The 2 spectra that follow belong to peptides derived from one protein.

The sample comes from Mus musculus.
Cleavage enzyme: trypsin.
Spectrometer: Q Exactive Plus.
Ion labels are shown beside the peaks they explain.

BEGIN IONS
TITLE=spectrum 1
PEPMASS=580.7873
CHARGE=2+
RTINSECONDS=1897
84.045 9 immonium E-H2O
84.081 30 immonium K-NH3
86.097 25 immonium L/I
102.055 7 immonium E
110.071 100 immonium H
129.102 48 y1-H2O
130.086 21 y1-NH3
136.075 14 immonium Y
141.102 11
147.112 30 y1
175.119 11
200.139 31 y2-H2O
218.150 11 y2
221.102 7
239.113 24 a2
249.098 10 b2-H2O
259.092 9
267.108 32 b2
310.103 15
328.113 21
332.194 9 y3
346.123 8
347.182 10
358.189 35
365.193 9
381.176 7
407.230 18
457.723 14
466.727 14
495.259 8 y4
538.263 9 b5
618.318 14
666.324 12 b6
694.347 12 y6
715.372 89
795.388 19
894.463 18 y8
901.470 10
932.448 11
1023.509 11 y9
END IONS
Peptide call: HESLAQYNAK (0.99)

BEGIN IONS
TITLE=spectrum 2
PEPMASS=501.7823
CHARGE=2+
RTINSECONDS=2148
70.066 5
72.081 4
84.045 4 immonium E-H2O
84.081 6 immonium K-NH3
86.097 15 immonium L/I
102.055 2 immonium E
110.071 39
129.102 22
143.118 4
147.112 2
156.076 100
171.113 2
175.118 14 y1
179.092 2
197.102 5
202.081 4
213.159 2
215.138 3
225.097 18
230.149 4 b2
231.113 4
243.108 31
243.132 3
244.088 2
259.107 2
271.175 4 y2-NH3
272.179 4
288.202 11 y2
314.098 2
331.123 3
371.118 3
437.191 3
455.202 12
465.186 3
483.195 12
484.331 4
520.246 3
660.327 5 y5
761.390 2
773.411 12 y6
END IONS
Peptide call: TKLEQDLR (0.98)

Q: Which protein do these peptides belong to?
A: Phosphatidylinositol 3-kinase regulatory subunit beta (Pik3r2, O08908).

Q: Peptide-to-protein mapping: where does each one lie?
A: HESLAQYNAK (401-410), TKLEQDLR (534-541).

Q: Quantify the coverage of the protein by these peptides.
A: Together they cover 18 out of 722 residues (2%).